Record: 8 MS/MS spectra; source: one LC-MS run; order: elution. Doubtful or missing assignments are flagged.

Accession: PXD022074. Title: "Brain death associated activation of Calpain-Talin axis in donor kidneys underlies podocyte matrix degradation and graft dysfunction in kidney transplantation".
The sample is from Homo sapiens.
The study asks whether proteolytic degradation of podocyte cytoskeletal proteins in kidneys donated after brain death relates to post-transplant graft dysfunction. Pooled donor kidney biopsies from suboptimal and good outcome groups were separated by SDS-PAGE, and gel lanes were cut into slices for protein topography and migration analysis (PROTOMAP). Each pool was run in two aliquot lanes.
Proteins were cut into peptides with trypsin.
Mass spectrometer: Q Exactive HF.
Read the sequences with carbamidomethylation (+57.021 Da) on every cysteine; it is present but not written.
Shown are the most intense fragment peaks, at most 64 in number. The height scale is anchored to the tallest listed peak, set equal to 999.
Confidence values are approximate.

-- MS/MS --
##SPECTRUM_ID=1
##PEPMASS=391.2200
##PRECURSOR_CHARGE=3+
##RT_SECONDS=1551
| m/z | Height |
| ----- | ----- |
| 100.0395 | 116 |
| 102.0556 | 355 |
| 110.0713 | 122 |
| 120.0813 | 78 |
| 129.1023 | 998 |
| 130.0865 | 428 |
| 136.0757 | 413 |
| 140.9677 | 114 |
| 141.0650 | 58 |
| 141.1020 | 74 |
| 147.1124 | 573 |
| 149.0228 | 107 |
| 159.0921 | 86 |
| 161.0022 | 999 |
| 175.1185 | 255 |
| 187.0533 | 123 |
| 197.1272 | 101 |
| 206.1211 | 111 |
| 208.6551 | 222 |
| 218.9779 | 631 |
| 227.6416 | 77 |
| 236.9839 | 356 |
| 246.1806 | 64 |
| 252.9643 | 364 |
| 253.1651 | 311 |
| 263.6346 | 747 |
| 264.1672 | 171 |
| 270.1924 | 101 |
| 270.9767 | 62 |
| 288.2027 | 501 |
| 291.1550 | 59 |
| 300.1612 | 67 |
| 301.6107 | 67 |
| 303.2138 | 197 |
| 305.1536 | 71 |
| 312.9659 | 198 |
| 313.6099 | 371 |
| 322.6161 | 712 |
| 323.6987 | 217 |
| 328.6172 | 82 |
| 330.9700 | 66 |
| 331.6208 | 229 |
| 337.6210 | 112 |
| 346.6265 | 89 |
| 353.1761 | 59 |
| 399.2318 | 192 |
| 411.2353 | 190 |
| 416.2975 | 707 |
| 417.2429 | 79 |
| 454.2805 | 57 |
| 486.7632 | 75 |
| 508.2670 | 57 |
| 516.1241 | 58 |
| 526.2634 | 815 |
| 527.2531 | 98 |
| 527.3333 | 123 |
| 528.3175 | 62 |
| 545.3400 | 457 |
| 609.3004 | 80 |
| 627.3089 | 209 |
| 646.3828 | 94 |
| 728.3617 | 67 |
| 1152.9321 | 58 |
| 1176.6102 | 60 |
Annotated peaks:
* 147.1124 = y(1)
* 303.2138 = y(2)
* 416.2975 = y(3)
* 208.6551 = y(3)^2
* 545.3400 = y(4)
* 646.3828 = y(5)
* 323.6987 = y(5)^2
* 411.2353 = b(3)
* 206.1211 = b(3)^2
* 526.2634 = b(4)
* 263.6346 = b(4)^2
* 627.3089 = b(5)
* 129.1023 = y(1)-H2O
* 130.0865 = y(1)-NH3
* 527.3333 = y(4)-H2O
* 528.3175 = y(4)-NH3
* 264.1672 = y(4)-H2O^2
* 508.2670 = y(8)-NH3^2
* 609.3004 = b(5)-H2O
* 305.1536 = b(5)-H2O^2
* 399.2318 = int ELR
* 102.0556 = Imm-E
Top candidate: (+26)-LRDDTELRK
Match confidence: 0.40
Alternative assignments: other [0.60]
Observed mass: 1170.638 Da

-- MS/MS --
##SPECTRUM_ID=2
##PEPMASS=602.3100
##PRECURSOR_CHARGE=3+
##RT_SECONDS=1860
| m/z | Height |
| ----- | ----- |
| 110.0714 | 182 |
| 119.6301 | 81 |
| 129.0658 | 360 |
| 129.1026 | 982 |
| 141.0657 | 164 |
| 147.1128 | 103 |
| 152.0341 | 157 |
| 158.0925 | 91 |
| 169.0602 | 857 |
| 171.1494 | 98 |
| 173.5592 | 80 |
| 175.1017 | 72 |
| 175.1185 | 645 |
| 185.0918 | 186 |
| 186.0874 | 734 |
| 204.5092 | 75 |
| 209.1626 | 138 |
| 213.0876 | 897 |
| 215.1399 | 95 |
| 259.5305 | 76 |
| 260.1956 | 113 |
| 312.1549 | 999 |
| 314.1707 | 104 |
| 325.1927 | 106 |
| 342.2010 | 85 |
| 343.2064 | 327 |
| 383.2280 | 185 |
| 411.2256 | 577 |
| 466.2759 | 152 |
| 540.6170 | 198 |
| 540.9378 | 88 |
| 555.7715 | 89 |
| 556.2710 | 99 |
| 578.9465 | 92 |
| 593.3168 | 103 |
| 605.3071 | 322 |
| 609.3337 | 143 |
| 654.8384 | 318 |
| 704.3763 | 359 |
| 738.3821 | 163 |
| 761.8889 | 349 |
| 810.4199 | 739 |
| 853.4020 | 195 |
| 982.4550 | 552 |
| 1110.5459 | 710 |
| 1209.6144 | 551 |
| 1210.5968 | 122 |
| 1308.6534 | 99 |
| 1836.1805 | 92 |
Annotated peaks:
* 175.1185 = y(1)
* 466.2759 = y(3)
* 609.3337 = y(4)
* 738.3821 = y(5)
* 853.4020 = y(6)
* 982.4550 = y(7)
* 1110.5459 = y(8)
* 555.7715 = y(8)^2
* 1209.6144 = y(9)
* 605.3071 = y(9)^2
* 1308.6534 = y(10)
* 654.8384 = y(10)^2
* 704.3763 = y(11)^2
* 761.8889 = y(12)^2
* 810.4199 = y(13)^2
* 186.0874 = b(2)
* 169.0602 = b(2)-NH3
* 158.0925 = a(2)
* 185.0918 = int PD-CO
* 213.0876 = int PD
* 312.1549 = int PDV
* 314.1707 = int DVV
* 411.2256 = int PDVV
* 556.2710 = y(8)^2 iso1
Top candidate: GQPDVVVKEDEE(me)YKR
Match confidence: 0.85
Alternative assignments: other [0.15]
Mods: methylation on E12
Molecular formula: C78H125N21O28
Precursor error: +4.4 ppm
Bonds covered: 12 of 14
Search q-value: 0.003
Observed mass: 1803.908 Da

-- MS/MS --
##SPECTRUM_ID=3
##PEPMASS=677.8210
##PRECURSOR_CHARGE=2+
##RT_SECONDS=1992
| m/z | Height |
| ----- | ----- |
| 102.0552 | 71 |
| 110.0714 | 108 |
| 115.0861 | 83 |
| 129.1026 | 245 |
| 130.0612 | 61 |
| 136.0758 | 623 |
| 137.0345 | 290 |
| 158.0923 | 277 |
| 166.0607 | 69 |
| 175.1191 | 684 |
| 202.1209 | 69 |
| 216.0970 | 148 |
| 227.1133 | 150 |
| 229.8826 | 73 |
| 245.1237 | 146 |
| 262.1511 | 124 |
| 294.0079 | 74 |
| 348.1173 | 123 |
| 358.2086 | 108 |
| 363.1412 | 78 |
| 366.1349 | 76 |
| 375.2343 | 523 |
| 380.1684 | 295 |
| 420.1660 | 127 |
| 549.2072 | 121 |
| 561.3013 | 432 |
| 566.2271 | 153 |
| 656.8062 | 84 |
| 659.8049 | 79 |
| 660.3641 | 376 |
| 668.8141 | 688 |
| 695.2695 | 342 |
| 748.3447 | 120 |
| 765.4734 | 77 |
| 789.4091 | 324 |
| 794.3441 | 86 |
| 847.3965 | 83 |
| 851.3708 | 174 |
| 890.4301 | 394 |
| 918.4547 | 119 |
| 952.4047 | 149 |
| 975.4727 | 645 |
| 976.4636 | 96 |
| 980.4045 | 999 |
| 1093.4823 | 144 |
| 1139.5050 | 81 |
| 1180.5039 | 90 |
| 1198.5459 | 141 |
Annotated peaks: none made
Top candidate: unknown
Observed mass: 1353.627 Da

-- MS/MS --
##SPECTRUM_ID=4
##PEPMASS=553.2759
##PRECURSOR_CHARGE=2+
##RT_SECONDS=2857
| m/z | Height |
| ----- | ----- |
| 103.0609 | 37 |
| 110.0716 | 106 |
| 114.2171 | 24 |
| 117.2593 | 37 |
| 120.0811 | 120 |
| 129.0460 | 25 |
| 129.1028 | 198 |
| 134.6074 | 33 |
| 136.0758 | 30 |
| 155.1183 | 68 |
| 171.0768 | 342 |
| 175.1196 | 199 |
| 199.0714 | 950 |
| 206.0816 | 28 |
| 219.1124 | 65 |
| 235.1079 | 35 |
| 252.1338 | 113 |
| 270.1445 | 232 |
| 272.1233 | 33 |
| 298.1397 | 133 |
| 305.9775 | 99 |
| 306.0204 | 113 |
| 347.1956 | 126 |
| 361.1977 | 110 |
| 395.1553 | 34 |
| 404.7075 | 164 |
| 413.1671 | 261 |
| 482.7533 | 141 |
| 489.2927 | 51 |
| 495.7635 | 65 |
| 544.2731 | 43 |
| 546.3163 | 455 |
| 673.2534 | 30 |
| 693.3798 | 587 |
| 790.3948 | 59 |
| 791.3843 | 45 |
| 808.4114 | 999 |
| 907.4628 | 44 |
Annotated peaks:
* 175.1196 = y(1)
* 361.1977 = y(2)
* 489.2927 = y(3)
* 546.3163 = y(4)
* 693.3798 = y(5)
* 347.1956 = y(5)^2
* 808.4114 = y(6)
* 404.7075 = y(6)^2
* 482.7533 = y(8)^2
* 199.0714 = b(2)
* 298.1397 = b(3)
* 413.1671 = b(4)
* 790.3948 = y(6)-H2O
* 791.3843 = y(6)-NH3
* 395.1553 = b(4)-H2O
* 171.0768 = a(2)
* 270.1445 = a(3)
* 544.2731 = parent-H2O^2
* 272.1233 = int GVD
* 120.0811 = Imm-F
Top candidate: (+26)-DGVDFGKWR
Match confidence: 0.85
Alternative assignments: other [0.15]
Mods: an acetaldehyde adduct on the N-terminus
Precursor error: +1.8 ppm
Bonds covered: 8 of 8
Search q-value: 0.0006
Observed mass: 1104.537 Da

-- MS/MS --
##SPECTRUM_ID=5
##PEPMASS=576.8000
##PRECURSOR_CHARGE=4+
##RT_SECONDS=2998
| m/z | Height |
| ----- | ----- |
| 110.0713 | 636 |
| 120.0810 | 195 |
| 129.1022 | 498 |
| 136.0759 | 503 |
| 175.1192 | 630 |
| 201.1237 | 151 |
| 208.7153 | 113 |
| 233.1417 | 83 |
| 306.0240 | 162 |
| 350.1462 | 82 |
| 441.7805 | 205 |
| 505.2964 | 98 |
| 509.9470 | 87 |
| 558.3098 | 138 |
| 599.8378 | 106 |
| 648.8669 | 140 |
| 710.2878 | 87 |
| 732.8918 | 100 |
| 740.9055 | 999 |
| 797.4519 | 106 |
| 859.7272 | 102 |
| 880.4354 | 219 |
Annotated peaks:
* 175.1192 = y(1)
* 441.7805 = y(7)^2
* 648.8669 = y(11)^2
* 740.9055 = y(13)^2
* 797.4519 = y(14)^2
* 710.2878 = b(6)
* 201.1237 = int SL
* 350.1462 = int PDH
* 110.0713 = Imm-H
Top candidate: CSLPDHLPSVGEEPREVLLR isolated at M+1
Match confidence: 0.90
Mods: only the fixed ones
Molecular formula: C99H163N29O32S
Bonds covered: 5 of 19
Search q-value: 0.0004
Observed mass: 2303.171 Da (M+1 peak)

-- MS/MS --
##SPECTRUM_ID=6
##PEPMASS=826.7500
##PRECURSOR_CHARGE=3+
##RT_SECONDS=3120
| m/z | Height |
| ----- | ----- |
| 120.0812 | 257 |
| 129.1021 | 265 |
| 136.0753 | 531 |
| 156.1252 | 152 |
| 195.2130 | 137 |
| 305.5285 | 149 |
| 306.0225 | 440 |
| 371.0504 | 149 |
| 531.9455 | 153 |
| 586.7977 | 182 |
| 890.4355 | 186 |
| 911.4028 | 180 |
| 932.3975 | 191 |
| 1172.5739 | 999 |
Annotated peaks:
* 890.4355 = y(9)
* 1172.5739 = y(12)
* 586.7977 = y(12)^2
* 932.3975 = b(8)
* 120.0812 = Imm-F
Top candidate: RM(ox)PGQCSVLLFPGQGSQVVGMGR isolated at M+1
Match confidence: 0.45
Alternative assignments: RMP(ox)GQCSVLLFPGQGSQVVGMGR isolated at M+1 [0.15]; other [0.40]
Localization is not certain.
Observed mass: 2477.228 Da (M+1 peak)

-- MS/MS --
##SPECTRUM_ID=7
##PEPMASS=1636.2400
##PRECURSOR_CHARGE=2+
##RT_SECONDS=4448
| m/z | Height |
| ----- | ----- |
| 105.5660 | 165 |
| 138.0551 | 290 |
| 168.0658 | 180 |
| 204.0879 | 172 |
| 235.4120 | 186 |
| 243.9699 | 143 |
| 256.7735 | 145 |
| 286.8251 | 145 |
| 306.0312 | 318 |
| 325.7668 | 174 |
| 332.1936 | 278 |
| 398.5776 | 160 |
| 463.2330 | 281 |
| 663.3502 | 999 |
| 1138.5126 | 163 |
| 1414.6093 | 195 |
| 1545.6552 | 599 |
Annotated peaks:
* 332.1936 = y(3)
* 463.2330 = y(4)
* 663.3502 = y(6)
* 1414.6093 = b(13)
* 1545.6552 = b(14)
Top candidate: AQVCQQAEHSFAGMPCGIMDQFISLMGQK isolated at M+2
Match confidence: 0.55
Alternative assignments: other [0.45]
Observed mass: 3270.465 Da (M+2 peak)

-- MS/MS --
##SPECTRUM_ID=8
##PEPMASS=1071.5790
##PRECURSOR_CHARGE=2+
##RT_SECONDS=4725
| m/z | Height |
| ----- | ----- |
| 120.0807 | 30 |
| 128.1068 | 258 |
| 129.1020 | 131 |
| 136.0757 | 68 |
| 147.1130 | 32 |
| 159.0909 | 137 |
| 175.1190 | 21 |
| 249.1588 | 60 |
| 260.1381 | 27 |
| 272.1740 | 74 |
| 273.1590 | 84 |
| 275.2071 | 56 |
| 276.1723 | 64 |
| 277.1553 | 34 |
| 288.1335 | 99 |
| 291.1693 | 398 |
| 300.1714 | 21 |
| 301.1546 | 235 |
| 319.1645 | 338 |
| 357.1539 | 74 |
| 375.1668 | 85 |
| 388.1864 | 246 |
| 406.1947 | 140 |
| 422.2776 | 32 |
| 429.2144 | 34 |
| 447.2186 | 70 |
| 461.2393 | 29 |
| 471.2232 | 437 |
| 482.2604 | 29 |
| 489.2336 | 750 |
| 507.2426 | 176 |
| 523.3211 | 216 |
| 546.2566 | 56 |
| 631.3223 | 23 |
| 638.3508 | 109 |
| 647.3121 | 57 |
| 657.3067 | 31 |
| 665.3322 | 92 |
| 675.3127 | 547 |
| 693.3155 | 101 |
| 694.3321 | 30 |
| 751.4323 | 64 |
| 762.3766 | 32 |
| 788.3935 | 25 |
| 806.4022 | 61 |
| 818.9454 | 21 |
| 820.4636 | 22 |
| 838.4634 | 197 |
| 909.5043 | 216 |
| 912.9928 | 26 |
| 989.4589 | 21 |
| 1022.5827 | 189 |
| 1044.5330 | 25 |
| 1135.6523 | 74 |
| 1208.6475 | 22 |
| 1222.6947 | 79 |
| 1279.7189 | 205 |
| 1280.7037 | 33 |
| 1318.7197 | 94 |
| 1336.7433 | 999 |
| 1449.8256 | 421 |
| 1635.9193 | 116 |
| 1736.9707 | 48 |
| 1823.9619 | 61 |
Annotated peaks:
* 147.1130 = y(1)
* 275.2071 = y(2)
* 422.2776 = y(3)
* 523.3211 = y(4)
* 638.3508 = y(5)
* 751.4323 = y(6)
* 838.4634 = y(7)
* 909.5043 = y(8)
* 1022.5827 = y(9)
* 1135.6523 = y(10)
* 1222.6947 = y(11)
* 1279.7189 = y(12)
* 1336.7433 = y(13)
* 1449.8256 = y(14)
* 1635.9193 = y(15)
* 1736.9707 = y(16)
* 1823.9619 = y(17)
* 319.1645 = b(2)
* 406.1947 = b(3)
* 507.2426 = b(4)
* 693.3155 = b(5)
* 806.4022 = b(6)
* 129.1020 = y(1)-H2O
* 820.4636 = y(7)-H2O
* 1318.7197 = y(13)-H2O
* 301.1546 = b(2)-H2O
* 388.1864 = b(3)-H2O
* 489.2336 = b(4)-H2O
* 675.3127 = b(5)-H2O
* 788.3935 = b(6)-H2O
* 989.4589 = b(9)-H2O
* 128.1068 = a(1)
* 291.1693 = a(2)
* 260.1381 = int TW-CO
* 272.1740 = int WI-CO
* 288.1335 = int TW
* 300.1714 = int WI
* 357.1539 = int STW-H2O
* 375.1668 = int STW
* 120.0807 = Imm-F
* 136.0757 = Imm-Y
* 159.0909 = Imm-W
Top candidate: (ac)-LYSTWIGGSILASLDTFKK
Match confidence: 0.90
Mods: acetylation on the N-terminus
Molecular formula: C101H156N22O29
Precursor error: +1.2 ppm
Bonds covered: 17 of 18
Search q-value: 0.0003
Observed mass: 2141.143 Da